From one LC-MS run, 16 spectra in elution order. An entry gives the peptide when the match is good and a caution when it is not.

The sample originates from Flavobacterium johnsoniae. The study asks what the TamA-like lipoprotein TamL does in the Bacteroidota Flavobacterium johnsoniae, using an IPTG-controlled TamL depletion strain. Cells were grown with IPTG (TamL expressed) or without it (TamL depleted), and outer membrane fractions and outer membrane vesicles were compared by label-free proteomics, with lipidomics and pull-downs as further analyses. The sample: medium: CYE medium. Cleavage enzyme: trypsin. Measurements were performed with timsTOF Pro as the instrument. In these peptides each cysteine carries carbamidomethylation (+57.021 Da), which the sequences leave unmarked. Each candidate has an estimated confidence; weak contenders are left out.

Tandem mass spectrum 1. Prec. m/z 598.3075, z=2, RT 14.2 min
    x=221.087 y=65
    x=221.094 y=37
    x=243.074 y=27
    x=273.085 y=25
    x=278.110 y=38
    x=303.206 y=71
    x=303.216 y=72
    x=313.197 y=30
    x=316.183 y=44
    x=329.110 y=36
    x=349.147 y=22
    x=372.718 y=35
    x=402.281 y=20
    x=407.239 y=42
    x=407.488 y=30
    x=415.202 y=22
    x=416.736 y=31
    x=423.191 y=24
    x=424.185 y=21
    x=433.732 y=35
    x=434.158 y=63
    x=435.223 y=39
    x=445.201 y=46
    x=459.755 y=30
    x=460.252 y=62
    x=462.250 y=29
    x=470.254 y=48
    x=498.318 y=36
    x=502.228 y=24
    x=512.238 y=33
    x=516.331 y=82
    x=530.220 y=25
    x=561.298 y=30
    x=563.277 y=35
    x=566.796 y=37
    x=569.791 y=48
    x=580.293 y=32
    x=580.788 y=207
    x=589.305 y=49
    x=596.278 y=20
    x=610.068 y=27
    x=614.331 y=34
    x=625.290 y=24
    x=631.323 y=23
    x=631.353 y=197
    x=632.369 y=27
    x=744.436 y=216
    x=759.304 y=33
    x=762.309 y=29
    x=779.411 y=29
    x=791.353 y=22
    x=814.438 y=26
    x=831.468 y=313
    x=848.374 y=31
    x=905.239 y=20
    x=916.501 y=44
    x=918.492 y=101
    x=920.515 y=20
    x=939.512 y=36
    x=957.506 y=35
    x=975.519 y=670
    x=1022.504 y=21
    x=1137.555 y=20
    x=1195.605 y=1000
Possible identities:
1. GYGSSIDNVKR (near certain)
PTMs: none
Theoretical neutral mass: 1194.5993 Da
Mass error: +1.0 ppm
Backbone bonds with an ion: 9 of 10
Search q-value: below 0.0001
Marked peaks: 221.094 b2 | 278.110 b3 | 303.216 y2 | 316.183 y5++ | 372.718 y6++ | 402.281 y3 | 407.239 y7-H2O++ | 459.755 y8++ | 498.318 y4-H2O | 516.331 y4 | 569.791 y10++ | 589.305 parent-H2O++ | 614.331 y5-NH3 | 631.353 y5 | 744.436 y6 | 814.438 y7-NH3 | 831.468 y7 | 918.492 y8 | 957.506 y9-H2O | 975.519 y9 | 1195.605 parent

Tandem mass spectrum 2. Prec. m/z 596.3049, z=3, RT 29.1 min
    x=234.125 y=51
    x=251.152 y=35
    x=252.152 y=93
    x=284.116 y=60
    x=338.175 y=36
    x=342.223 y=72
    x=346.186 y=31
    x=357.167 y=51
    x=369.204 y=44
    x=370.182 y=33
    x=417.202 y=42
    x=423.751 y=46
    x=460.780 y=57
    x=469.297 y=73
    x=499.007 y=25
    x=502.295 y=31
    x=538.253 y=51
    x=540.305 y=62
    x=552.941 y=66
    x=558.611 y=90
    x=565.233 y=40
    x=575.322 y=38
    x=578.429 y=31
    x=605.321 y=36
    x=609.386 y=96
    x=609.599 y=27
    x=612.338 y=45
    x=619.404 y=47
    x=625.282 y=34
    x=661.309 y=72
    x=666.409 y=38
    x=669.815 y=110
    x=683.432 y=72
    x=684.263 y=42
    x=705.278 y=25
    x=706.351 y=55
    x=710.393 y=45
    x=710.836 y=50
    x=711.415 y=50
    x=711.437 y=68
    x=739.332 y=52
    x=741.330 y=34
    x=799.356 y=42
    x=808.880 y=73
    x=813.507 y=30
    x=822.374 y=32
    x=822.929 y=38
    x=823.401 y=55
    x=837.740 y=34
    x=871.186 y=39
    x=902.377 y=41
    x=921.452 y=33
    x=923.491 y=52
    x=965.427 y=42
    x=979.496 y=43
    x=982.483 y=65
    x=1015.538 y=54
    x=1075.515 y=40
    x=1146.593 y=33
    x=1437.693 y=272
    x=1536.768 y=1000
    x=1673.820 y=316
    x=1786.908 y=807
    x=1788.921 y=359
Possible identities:
1. IHVVENLDKNSAEYR (near certain)
PTMs: none
Theoretical neutral mass: 1785.9010 Da
Mass error: -4.5 ppm
Backbone bonds with an ion: 7 of 14
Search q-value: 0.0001
Source protein: Proline iminopeptidase (SAMN05444388_111113, A0A1M5TFU5)
Protein positions: 162-176
Marked peaks: 251.152 b2 | 338.175 b6-NH3++ | 538.253 y4 | 558.611 y14+++ | 625.282 y5 | 661.309 y11-NH3++ | 669.815 y11++ | 710.836 y12-NH3++ | 739.332 y6 | 965.427 y8-NH3 | 1437.693 y12 | 1536.768 y13 | 1673.820 y14 | 1786.908 parent

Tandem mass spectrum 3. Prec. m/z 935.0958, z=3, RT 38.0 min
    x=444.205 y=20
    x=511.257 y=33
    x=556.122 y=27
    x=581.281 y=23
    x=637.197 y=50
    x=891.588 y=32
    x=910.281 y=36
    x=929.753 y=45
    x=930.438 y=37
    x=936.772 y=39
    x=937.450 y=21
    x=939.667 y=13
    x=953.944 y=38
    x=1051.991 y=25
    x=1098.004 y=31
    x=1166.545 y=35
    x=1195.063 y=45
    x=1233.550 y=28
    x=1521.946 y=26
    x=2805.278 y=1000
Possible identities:
1. NEDIHSSNIGDHDRENVGIYAEYR (toss-up)
Marked peaks: 953.944 y16++ | 1051.991 b19++ | 1098.004 y19++ | 1166.545 y20++ | 1233.550 b22++

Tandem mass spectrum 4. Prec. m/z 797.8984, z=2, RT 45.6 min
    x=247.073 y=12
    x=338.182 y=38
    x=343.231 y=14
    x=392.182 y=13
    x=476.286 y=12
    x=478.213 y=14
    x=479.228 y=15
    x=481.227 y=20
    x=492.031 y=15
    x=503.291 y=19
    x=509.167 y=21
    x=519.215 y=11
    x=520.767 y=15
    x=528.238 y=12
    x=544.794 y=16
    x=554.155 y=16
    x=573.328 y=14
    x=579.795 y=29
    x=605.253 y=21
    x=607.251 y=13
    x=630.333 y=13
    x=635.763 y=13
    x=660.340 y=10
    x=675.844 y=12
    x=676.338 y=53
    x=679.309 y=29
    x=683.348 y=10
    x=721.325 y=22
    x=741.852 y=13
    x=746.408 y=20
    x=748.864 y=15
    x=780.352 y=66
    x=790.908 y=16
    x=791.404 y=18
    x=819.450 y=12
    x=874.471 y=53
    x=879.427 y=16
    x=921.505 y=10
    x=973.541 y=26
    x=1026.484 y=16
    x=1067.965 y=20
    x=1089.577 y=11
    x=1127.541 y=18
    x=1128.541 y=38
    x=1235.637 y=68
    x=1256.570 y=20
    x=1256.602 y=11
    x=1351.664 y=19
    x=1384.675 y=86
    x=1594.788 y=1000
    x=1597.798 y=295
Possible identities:
1. IMDFDVQKDQVTR (very likely)
PTMs: none
Theoretical neutral mass: 1593.7821 Da
Mass error: +0.1 ppm
Backbone bonds with an ion: 7 of 12
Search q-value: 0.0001
Source protein: non-specific protein-tyrosine kinase (wzc, A5FN22)
Protein positions: 332-344
Marked peaks: 503.291 y4 | 544.794 y9++ | 675.844 y11++ | 721.325 b6 | 746.408 y6 | 874.471 y7 | 973.541 y8 | 1235.637 y10 | 1594.788 parent

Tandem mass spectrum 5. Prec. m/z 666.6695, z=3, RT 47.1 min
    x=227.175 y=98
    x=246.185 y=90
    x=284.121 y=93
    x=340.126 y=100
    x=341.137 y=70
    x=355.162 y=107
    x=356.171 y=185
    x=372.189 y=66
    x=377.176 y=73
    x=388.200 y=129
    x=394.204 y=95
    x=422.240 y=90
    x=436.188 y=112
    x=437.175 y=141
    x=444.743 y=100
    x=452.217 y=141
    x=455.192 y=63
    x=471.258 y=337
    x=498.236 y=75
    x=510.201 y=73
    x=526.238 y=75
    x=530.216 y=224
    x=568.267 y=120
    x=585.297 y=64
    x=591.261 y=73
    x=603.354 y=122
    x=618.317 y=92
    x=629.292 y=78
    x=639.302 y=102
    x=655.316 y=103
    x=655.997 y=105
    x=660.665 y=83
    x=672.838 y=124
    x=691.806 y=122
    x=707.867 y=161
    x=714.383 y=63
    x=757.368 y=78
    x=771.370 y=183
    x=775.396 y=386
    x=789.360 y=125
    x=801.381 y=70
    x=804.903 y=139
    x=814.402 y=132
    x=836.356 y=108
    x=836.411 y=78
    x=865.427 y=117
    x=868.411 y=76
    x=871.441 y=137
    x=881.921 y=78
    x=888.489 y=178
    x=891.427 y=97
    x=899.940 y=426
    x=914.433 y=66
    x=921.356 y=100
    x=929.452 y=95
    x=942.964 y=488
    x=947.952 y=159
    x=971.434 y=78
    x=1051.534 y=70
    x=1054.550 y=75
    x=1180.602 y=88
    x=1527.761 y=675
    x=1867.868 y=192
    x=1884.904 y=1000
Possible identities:
1. LSGNVNAYQYLGDNKDVK (near certain)
PTMs: none
Theoretical neutral mass: 1996.9854 Da
Mass error: +0.6 ppm
Backbone bonds with an ion: 9 of 17
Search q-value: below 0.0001
Source protein: Iron complex outermembrane recepter protein (SAMN05444388_10784, A0A1M5QLZ0)
Protein positions: 342-359
Marked peaks: 246.185 y2 | 355.162 b4-NH3 | 372.189 b4 | 388.200 y7++ | 444.743 y8++ | 455.192 internal YQY | 471.258 b5 | 568.267 b6-NH3 | 585.297 b6 | 603.354 y5 | 639.302 b7-NH3 | 660.665 parent-H2O+++ | 775.396 y7 | 801.381 b8-H2O | 804.903 y14-H2O++ | 868.411 b16-NH3++ | 871.441 y8-NH3 | 888.489 y8 | 929.452 b9-H2O | 942.964 y17++ | 1051.534 y9 | 1527.761 y13 | 1867.868 y17-NH3 | 1884.904 y17

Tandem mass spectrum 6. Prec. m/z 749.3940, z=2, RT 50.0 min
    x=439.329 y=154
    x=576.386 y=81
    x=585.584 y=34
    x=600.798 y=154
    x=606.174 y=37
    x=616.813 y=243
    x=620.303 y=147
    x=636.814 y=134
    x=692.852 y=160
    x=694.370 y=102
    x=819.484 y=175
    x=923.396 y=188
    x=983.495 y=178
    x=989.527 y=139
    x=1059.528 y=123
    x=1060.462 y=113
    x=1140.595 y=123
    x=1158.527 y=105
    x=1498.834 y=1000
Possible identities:
1. ILLVHGWESNSSR (very likely)
PTMs: none
Theoretical neutral mass: 1496.7736 Da
Mass error: -0.1 ppm
Backbone bonds with an ion: 5 of 12
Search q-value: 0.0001
Source protein: Alpha/beta hydrolase fold (SAMN05444388_103219, A0A1M5KUM5)
Protein positions: 82-94
Marked peaks: 439.329 b4 | 576.386 b5 | 692.852 y12++ | 819.484 b7 | 1158.527 y10

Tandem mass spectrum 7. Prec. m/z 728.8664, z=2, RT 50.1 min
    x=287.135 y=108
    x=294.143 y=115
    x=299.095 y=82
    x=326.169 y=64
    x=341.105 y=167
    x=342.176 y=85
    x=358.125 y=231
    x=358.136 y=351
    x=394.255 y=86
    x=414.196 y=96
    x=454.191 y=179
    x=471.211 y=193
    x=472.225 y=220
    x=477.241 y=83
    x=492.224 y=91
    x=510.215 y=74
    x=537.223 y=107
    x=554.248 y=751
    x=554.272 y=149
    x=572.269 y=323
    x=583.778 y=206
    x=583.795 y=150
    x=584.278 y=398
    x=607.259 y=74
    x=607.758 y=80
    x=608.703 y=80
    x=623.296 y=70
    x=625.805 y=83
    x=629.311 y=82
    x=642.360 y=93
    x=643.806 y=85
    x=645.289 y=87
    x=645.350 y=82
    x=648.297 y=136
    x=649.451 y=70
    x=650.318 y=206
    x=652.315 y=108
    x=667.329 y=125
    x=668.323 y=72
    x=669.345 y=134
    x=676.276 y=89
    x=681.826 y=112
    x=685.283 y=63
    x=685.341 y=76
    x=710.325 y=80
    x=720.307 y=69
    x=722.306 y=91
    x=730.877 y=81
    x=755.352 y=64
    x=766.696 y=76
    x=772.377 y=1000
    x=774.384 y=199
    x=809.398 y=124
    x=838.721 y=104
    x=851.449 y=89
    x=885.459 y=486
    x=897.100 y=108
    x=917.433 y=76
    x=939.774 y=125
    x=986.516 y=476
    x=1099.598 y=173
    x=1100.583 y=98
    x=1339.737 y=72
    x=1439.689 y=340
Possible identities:
1. NNELTIPDGQIDK (very likely)
PTMs: none
Theoretical neutral mass: 1455.7205 Da
Mass error: -1.6 ppm
Backbone bonds with an ion: 4 of 12
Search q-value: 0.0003
Marked peaks: 326.169 internal IPD | 341.105 b3-NH3 | 358.136 b3 | 414.196 internal DGQI | 454.191 b4-NH3 | 471.211 b4 | 554.248 b5-H2O | 572.269 b5 | 667.329 b6-H2O | 668.323 b6-NH3 | 685.341 b6 | 755.352 y7-NH3 | 772.377 y7 | 885.459 y8 | 986.516 y9 | 1099.598 y10

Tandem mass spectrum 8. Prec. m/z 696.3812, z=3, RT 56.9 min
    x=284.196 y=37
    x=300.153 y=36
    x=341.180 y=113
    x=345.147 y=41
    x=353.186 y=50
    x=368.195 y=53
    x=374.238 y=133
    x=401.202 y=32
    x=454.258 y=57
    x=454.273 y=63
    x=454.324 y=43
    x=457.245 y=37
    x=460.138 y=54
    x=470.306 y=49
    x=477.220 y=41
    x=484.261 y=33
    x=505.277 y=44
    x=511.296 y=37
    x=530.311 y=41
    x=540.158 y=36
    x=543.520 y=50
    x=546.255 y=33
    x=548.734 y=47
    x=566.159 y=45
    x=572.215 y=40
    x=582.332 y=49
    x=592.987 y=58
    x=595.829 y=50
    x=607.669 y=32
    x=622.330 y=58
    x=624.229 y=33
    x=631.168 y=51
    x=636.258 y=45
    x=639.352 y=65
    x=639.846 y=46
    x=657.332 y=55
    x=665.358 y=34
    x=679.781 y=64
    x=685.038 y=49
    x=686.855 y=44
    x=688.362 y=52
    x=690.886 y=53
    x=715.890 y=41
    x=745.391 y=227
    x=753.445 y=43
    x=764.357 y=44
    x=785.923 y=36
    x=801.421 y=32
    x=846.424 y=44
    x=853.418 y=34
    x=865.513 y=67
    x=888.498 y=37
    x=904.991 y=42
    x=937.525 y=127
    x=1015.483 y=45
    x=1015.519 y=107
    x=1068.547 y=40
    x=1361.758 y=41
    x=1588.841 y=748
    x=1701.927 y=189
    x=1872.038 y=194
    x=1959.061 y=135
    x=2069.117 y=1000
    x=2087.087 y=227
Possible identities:
1. QSGLIVVDSEGHLIQHINK (near certain)
PTMs: none
Theoretical neutral mass: 2086.1171 Da
Mass error: +2.2 ppm
Backbone bonds with an ion: 10 of 18
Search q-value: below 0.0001
Source protein: Y_Y_Y domain-containing protein (SAMN05444388_11254, A0A1M5TVG3)
Protein positions: 270-288
Marked peaks: 284.196 internal GLI | 368.195 b4-H2O | 374.238 y3 | 401.202 internal VVDS | 511.296 y4 | 530.311 y9++ | 622.330 y5-NH3 | 639.352 y5 | 686.855 y12-H2O++ | 715.890 b14-H2O++ | 745.391 y13++ | 785.923 y14-H2O++ | 865.513 y7 | 904.991 b17-H2O++ | 1588.841 y14 | 1701.927 y15 | 1872.038 y17 | 1959.061 y18

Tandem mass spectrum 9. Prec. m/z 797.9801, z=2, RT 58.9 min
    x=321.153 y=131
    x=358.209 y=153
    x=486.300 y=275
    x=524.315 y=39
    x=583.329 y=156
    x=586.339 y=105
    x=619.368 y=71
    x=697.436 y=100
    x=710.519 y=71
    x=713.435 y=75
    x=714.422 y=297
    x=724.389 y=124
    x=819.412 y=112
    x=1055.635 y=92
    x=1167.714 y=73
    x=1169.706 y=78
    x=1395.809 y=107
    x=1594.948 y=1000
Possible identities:
1. AKDILLEVLNKNPK (very likely)
PTMs: none
Theoretical neutral mass: 1593.9454 Da
Mass error: +0.2 ppm
Backbone bonds with an ion: 5 of 13
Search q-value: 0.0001
Source protein: Small conductance mechanosensitive channel (SAMN05444388_101239, A0A1M5G3S5)
Protein positions: 196-209
Marked peaks: 358.209 y3 | 486.300 y4 | 524.315 b5-NH3 | 583.329 y5-NH3 | 619.368 b11++ | 713.435 y6 | 1167.714 y10 | 1395.809 y12 | 1594.948 parent

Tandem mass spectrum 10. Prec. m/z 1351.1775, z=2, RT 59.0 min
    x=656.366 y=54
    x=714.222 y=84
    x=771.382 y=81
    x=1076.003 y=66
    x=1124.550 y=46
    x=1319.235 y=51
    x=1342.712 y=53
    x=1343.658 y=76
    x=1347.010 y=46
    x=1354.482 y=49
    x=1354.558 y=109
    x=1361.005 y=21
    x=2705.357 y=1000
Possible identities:
1. IKEGIDDAKHNLQDSFEASSEVLR (toss-up)
Marked peaks: 656.366 b6 | 771.382 b7 | 1124.550 y10

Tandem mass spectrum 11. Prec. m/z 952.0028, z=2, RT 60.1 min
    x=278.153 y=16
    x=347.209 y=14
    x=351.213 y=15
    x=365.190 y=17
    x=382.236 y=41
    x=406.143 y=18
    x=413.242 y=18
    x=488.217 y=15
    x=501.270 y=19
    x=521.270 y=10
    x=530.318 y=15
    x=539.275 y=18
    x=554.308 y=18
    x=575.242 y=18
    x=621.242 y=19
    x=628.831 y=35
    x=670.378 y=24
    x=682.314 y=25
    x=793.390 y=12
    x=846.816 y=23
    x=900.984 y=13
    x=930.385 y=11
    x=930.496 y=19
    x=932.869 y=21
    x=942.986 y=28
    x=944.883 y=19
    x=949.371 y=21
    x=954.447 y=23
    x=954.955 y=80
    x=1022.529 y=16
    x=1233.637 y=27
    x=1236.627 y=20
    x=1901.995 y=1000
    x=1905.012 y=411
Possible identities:
1. GTIGIEVPNKTPTMVSMK (very likely)
PTMs: none
Theoretical neutral mass: 1901.9955 Da
Mass error: -2.3 ppm
Backbone bonds with an ion: 5 of 17
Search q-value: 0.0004
Source protein: DNA segregation ATPase FtsK/SpoIIIE, S-DNA-T family (SAMN05444388_106152, A0A1M5Q2U8)
Protein positions: 420-437
Marked peaks: 278.153 y2 | 365.190 y3 | 670.378 b7 | 793.390 y7 | 942.986 parent-H2O++ | 1022.529 y9 | 1233.637 y11

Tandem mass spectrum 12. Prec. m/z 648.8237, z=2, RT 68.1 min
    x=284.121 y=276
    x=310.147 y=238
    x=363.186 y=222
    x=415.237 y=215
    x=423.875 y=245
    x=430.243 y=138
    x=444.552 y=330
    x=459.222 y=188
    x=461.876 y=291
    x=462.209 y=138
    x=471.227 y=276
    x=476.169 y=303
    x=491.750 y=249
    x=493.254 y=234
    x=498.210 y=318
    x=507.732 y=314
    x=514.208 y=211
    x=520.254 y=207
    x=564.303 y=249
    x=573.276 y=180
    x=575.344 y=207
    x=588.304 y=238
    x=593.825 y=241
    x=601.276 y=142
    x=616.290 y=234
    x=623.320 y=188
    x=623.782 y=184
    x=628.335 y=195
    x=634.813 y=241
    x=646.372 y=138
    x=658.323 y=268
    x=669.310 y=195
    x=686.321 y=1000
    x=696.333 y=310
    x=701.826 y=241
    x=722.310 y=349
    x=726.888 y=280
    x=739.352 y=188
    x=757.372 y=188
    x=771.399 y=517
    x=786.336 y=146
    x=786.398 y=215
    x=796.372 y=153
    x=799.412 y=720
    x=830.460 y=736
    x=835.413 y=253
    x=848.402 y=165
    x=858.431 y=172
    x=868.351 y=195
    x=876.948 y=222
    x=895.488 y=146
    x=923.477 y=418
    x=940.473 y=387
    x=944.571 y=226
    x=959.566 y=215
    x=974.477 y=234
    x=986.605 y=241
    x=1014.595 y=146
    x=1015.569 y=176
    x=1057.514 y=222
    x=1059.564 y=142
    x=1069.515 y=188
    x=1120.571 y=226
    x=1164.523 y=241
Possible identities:
1. INEFM[Oxidation]ALVESK (very likely)
PTMs: oxidation on M5
Theoretical neutral mass: 1295.6431 Da
Mass error: -7.9 ppm
Backbone bonds with an ion: 5 of 10
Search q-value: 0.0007
Marked peaks: 363.186 y3 | 575.344 y5 | 646.372 y6 | 722.310 b6 | 771.399 b7-CH4SO | 940.473 y8 | 1069.515 y9

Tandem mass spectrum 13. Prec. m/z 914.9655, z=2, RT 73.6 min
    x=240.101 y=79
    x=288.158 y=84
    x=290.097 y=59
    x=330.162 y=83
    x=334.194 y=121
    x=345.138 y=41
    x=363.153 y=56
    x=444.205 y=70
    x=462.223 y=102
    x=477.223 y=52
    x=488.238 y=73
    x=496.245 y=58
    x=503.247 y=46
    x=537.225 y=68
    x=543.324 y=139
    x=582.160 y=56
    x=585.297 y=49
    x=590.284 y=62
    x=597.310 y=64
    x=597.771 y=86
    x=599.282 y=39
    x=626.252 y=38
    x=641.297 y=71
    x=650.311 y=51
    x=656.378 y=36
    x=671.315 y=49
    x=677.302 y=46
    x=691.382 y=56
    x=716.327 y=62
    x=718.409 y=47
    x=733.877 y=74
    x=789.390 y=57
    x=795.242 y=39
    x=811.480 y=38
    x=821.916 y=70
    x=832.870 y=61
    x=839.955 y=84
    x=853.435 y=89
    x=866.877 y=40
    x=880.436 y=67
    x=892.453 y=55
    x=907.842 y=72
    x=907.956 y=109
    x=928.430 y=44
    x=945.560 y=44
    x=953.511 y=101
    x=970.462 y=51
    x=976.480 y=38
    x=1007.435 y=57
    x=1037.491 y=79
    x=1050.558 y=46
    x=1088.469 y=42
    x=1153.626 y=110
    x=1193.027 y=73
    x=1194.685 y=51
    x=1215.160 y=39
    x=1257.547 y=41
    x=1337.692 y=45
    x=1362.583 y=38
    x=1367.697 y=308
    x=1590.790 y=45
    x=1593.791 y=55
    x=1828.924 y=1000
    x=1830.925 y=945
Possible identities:
1. STSSVQSSLVM[Oxidation]YPIWK (very likely)
PTMs: oxidation on M11
Theoretical neutral mass: 1827.9077 Da
Mass error: +4.8 ppm
Backbone bonds with an ion: 6 of 15
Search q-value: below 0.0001
Marked peaks: 345.138 b4-H2O | 363.153 b4 | 444.205 b5-H2O | 462.223 b5 | 543.324 y4 | 590.284 b6 | 677.302 b7 | 733.877 y12++ | 853.435 y6 | 976.480 b10 | 1367.697 y11

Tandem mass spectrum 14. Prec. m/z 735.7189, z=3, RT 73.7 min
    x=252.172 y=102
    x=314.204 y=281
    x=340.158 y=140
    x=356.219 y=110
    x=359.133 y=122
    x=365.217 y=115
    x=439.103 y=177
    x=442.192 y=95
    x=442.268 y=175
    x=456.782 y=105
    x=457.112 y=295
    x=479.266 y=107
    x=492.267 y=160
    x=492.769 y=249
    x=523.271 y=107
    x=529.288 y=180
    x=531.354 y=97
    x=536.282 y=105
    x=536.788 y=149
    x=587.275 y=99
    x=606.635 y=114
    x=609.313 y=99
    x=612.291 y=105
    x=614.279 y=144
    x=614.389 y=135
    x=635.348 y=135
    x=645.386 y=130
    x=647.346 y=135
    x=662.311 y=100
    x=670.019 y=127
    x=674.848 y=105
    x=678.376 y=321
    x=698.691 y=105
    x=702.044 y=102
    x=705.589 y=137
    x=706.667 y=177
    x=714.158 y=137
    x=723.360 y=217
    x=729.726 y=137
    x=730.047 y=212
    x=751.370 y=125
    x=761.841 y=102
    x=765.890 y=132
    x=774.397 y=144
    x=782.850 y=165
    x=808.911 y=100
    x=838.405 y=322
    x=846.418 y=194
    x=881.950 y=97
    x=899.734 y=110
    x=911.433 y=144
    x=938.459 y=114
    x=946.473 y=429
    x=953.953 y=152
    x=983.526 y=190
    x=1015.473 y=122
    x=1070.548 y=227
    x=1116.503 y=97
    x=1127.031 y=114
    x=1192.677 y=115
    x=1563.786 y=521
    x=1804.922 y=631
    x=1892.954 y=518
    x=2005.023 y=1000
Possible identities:
1. TVLSLQTQTYSPHALWGFR (very likely)
PTMs: none
Theoretical neutral mass: 2204.1378 Da
Mass error: -1.3 ppm
Backbone bonds with an ion: 9 of 18
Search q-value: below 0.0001
Source protein: Hypothetical lipoprotein (Fjoh_2958, A5FFP7)
Protein positions: 503-521
Marked peaks: 314.204 b3 | 442.268 internal LSLQ | 492.267 y8++ | 678.376 y5 | 702.044 y18+++ | 723.360 y12-NH3++ | 729.726 parent-H2O+++ | 730.047 parent-NH3+++ | 846.418 y14++ | 946.473 y16++ | 983.526 y8 | 1070.548 y9 | 1563.786 y13 | 1804.922 y15 | 2005.023 y17

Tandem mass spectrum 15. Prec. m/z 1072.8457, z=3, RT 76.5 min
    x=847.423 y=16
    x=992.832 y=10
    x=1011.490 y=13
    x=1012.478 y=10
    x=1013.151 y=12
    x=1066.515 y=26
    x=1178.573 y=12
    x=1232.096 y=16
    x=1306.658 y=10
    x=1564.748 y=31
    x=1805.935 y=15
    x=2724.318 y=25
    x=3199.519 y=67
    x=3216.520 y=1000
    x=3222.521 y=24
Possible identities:
1. ANSGYNFDWADAVLKPGMTQNNYLNVTGR (toss-up)
Marked peaks: 1178.573 y10 | 1232.096 y22++ | 1564.748 y14 | 1805.935 y16 | 2724.318 y24 | 3216.520 parent

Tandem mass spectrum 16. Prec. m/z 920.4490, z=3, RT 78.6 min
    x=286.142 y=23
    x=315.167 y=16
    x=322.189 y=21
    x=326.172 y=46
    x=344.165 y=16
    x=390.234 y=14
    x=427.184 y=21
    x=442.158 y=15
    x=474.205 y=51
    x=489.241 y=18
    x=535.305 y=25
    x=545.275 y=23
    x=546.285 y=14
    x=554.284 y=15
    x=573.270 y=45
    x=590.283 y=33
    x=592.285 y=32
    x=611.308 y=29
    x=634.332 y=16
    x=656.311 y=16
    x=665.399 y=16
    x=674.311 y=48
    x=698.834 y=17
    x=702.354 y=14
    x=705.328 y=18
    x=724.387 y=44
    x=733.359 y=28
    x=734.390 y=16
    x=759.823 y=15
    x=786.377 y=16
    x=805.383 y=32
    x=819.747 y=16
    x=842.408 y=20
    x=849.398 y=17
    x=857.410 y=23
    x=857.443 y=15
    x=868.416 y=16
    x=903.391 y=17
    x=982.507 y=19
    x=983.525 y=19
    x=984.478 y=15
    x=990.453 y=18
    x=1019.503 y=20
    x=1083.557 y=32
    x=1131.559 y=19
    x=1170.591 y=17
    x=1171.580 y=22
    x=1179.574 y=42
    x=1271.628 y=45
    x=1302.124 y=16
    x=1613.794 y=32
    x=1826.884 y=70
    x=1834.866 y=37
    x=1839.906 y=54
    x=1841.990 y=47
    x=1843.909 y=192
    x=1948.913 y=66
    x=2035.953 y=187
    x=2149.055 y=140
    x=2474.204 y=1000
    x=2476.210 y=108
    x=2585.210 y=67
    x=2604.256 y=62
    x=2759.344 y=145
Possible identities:
1. GVEPDLLSNYQVYTGMIFKDAENR (very likely)
PTMs: none
Theoretical neutral mass: 2758.3272 Da
Mass error: -0.7 ppm
Backbone bonds with an ion: 10 of 23
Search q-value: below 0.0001
Source protein: Type IX secretion system membrane protein, PorP/SprF family (SAMN05444388_108157, A0A1M5RI41)
Protein positions: 217-240
Marked peaks: 286.142 b3 | 315.167 internal LSN | 326.172 internal VEP | 489.241 y4 | 611.308 b6 | 724.387 b7 | 868.416 y22+++ | 1131.559 y19++ | 1171.580 b21++ | 1302.124 y22++ | 1834.866 y15 | 1948.913 y16 | 2035.953 y17 | 2149.055 y18 | 2474.204 y21 | 2585.210 b23 | 2759.344 parent